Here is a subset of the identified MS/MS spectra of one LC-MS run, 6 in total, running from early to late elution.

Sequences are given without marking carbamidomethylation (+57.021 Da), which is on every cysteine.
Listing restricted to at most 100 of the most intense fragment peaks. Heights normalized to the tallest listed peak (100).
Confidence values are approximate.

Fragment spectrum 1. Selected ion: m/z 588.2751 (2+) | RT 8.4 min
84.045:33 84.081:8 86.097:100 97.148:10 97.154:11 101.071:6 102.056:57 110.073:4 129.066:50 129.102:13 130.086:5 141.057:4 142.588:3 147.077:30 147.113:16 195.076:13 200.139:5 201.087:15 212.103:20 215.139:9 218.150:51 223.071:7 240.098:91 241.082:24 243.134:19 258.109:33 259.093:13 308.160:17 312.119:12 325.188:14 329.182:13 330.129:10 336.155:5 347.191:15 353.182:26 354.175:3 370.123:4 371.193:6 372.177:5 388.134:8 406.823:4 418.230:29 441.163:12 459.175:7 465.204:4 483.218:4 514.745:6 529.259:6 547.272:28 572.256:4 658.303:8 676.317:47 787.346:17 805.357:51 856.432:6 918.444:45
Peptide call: EQLEEEAEAK (almost certain)
Mass error: +0.2 ppm
Identified fragments: 84.045 imm(E-H2O), 84.081 imm(K-NH3), 86.097 imm(L/I), 101.071 imm(Q), 102.056 a1, 129.102 y1-H2O, 130.086 y1-NH3, 147.113 y1, 200.139 y2-H2O, 201.087 EA internal, 215.139 LE-CO internal, 218.150 y2, 240.098 b2-H2O, 241.082 b2-NH3, 243.134 LE internal, 258.109 b2, 259.093 EE internal, 312.119 EEA-H2O internal, 329.182 y3-H2O, 330.129 EEA internal, 347.191 y3, 353.182 b3-H2O, 370.123 EEE-H2O internal, 371.193 b3, 372.177 LEE internal, 388.134 EEE internal, 418.230 y4, 459.175 EEEA internal, 514.745 y9-H2O²⁺, 529.259 y5-H2O, 547.272 y5, 658.303 y6-H2O, 676.317 y6, 787.346 y7-H2O, 805.357 y7, 918.444 y8

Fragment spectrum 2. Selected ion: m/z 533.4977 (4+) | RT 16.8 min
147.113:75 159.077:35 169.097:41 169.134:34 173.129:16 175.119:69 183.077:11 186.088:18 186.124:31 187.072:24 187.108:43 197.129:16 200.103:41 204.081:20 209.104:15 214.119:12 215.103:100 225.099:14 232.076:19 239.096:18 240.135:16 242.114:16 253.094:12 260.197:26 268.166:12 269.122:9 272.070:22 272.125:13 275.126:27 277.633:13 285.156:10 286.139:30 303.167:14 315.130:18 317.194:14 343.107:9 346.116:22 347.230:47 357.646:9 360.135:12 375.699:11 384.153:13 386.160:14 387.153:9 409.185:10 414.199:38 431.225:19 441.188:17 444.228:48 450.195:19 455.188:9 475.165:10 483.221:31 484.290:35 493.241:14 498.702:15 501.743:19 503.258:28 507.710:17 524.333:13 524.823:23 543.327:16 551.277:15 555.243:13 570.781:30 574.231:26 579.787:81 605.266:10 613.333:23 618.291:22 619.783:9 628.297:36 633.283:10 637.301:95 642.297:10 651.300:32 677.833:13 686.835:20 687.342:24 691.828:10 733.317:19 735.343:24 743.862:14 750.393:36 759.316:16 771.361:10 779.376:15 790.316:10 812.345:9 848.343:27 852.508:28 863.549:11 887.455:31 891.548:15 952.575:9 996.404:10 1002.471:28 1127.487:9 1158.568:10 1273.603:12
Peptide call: VDAQCANVDGVDHHEHSIK (almost certain)
Mass error: +3.2 ppm
Identified fragments: 147.113 y1, 159.077 DA-CO internal, 186.088 AN internal, 186.124 NV-CO internal, 187.072 DA internal, 187.108 a2, 200.103 AQ internal, 204.081 CA-CO internal, 214.119 NV internal, 215.103 b2, 225.099 HS internal, 232.076 CA internal, 253.094 DH internal, 260.197 y2, 272.125 VDG internal, 275.126 HH internal, 285.156 ANV internal, 286.139 b3, 315.130 DAQ internal, 346.116 CAN internal, 347.230 y3, 360.135 AQC internal, 375.699 y6²⁺, 387.153 DGVD internal, 409.185 GVDH internal, 414.199 b4, 444.228 y7²⁺, 475.165 DAQC internal, 484.290 y4, 501.743 y8²⁺, 551.277 y9²⁺, 570.781 y10-H2O²⁺, 574.231 b5, 579.787 y10²⁺, 613.333 y5, 628.297 y11-H2O²⁺, 637.301 y11²⁺, 677.833 y12-H2O²⁺, 686.835 y12²⁺, 687.342 y12²⁺+i, 735.343 y13-NH3²⁺, 743.862 y13²⁺, 750.393 y6, 759.316 b7, 779.376 y14²⁺, 887.455 y7, 1002.471 y8, 1158.568 y10, 1273.603 y11

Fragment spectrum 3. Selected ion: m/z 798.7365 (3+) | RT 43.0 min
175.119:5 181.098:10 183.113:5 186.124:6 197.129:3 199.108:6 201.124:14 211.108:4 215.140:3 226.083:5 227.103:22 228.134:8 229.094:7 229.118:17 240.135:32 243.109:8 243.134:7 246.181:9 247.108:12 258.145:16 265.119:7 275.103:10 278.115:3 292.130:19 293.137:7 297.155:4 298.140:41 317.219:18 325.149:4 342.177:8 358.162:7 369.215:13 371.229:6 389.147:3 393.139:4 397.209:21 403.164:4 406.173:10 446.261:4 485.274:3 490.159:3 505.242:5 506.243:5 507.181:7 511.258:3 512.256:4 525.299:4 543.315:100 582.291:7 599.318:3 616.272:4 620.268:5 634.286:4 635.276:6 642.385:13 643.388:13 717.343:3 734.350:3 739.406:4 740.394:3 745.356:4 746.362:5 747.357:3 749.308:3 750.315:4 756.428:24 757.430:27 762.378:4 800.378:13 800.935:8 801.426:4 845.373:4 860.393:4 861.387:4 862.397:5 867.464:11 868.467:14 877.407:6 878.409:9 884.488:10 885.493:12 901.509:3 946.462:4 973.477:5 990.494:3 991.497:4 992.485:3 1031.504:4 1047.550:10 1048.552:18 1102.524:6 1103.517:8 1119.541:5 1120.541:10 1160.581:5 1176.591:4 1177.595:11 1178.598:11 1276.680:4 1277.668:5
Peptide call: ASVLNNYDLEVEYQNVPEAVK (almost certain)
Mass error: +5.3 ppm
Identified fragments: 240.135 b3-H2O, 246.181 y2, 258.145 b3, 298.140 PEA internal, 317.219 y3, 342.177 LNN internal, 358.162 DLE internal, 371.229 b4, 393.139 NYD internal, 397.209 VPEA internal, 406.173 YQN internal, 446.261 y4, 485.274 b5, 505.242 LNNY internal, 507.181 NNYD internal, 525.299 y5-H2O, 543.315 y5, 582.291 b6-NH3, 599.318 b6, 642.385 y6, 739.406 y7-NH3, 745.356 b7-NH3, 756.428 y7, 762.378 b7, 867.464 y8-NH3, 877.407 b8, 884.488 y8, 946.462 y16-H2O²⁺, 973.477 b9-NH3, 990.494 b9, 991.497 b9+i, 1047.550 y9, 1119.541 b10, 1176.591 y10

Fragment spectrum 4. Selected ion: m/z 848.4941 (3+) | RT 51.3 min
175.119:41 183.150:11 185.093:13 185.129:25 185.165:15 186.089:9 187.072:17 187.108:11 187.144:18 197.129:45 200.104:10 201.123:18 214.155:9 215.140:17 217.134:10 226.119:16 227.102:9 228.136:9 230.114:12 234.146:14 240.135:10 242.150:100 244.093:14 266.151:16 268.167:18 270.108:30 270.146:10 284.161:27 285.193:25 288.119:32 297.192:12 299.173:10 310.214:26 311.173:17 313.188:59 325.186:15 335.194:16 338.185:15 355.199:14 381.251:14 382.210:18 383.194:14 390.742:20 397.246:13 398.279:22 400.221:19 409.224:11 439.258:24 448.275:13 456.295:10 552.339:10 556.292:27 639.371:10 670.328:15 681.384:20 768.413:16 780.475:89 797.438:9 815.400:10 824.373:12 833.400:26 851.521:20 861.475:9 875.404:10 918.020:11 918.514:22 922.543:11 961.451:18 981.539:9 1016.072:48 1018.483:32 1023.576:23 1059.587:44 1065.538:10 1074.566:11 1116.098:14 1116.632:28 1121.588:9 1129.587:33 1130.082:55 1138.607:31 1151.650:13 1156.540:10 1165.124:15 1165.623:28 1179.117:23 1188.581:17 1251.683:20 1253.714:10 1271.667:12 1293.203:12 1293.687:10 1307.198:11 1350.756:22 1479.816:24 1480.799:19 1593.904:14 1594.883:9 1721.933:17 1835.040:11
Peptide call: AGLALSPVIELEVLDGDKFKLTSK (almost certain)
Mass error: +13.6 ppm
Identified fragments: 214.155 a3, 234.146 y2, 242.150 b3, 266.151 SPV-H2O internal, 284.161 SPV internal, 285.193 a4, 310.214 PVI internal, 313.188 b4, 335.194 y3, 397.246 LSPV internal, 439.258 PVIE internal, 448.275 y4, 552.339 PVIEL internal, 681.384 PVIELE internal, 851.521 y7, 861.475 y15²⁺, 918.020 y16²⁺, 918.514 y16²⁺+i, 1016.072 y18²⁺, 1023.576 y9, 1059.587 y19²⁺, 1121.588 y10-NH3, 1138.607 y10, 1151.650 y21²⁺, 1251.683 y11, 1350.756 y12, 1479.816 y13, 1721.933 y15, 1835.040 y16

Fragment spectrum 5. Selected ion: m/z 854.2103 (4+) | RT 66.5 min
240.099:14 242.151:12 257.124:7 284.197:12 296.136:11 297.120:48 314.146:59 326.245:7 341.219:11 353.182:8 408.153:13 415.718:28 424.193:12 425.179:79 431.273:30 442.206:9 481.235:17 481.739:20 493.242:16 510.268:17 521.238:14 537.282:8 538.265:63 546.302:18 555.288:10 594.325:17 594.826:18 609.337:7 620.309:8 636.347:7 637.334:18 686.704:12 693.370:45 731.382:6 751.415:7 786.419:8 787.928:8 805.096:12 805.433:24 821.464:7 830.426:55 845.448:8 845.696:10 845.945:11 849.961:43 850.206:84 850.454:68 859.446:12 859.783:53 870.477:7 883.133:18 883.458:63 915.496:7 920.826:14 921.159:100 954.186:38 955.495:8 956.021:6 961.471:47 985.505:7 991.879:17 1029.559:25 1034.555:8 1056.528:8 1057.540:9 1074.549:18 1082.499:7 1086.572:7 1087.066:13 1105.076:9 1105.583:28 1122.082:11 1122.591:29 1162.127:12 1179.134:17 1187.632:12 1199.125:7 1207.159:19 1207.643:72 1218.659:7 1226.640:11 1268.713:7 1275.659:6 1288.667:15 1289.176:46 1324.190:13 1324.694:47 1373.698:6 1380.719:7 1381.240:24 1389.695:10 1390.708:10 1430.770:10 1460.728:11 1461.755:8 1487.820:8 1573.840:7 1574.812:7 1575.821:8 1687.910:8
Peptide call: QGQQLVLAYGLADSVRVEIADLIMHFDQKR (almost certain)
Mass error: +5.7 ppm
Identified fragments: 242.151 QL internal, 257.124 QQ internal, 284.197 VLA internal, 296.136 b3-H2O, 297.120 b3-NH3, 314.146 b3, 326.245 LVL internal, 341.219 QLV internal, 415.718 y6²⁺, 424.193 b4-H2O, 425.179 b4-NH3, 431.273 y3, 442.206 b4, 481.235 y7²⁺, 481.739 y7²⁺+i, 537.282 b5-H2O, 538.265 b5-NH3, 546.302 y4, 555.288 b5, 594.325 y9²⁺, 594.826 y9²⁺+i, 636.347 b6-H2O, 637.334 b6-NH3, 693.370 y5, 805.096 y21³⁺, 805.433 y21³⁺+i, 821.464 b8-NH3, 830.426 y6, 849.961 parent-NH3⁴⁺, 850.206 parent-NH3⁴⁺+i, 850.454 b16²⁺, 859.446 y22³⁺, 883.133 y23³⁺, 920.826 y24³⁺, 955.495 b18-H2O²⁺, 956.021 b18-NH3²⁺, 961.471 y7, 1056.528 y8-H2O, 1057.540 y8-NH3, 1074.549 y8, 1086.572 y18²⁺, 1087.066 y18²⁺+i, 1105.076 b21-H2O²⁺, 1105.583 b21-NH3²⁺, 1122.082 y19²⁺, 1122.591 y19²⁺+i, 1162.127 b22-NH3²⁺, 1187.632 y9, 1207.159 y21²⁺, 1218.659 b23-NH3²⁺, 1288.667 y22²⁺, 1289.176 y22²⁺+i, 1324.190 y23²⁺, 1373.698 y11, 1380.719 y24²⁺

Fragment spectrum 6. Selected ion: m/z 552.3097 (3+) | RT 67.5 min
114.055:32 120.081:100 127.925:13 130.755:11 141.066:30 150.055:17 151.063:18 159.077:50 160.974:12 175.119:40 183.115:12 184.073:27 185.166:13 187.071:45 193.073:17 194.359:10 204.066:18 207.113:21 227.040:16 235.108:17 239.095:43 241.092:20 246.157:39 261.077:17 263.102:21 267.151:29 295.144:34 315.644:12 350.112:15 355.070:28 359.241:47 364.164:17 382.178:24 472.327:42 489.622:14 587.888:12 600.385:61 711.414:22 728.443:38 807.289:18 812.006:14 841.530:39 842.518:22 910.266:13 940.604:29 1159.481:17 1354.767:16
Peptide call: GESFFFVLQQLLAR (almost certain)
Mass error: +11.7 ppm
Identified fragments: 120.081 imm(F), 159.077 a2, 175.119 y1, 187.071 b2, 207.113 SF-CO internal, 235.108 SF internal, 246.157 y2, 267.151 FF-CO internal, 295.144 FF internal, 359.241 y3, 364.164 SFF-H2O internal, 382.178 SFF internal, 472.327 y4, 600.385 y5, 711.414 y6-NH3, 728.443 y6, 841.530 y7, 940.604 y8

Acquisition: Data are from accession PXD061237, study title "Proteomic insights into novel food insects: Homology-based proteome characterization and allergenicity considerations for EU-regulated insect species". enzyme=trypsin. MS instrument: Q Exactive HF.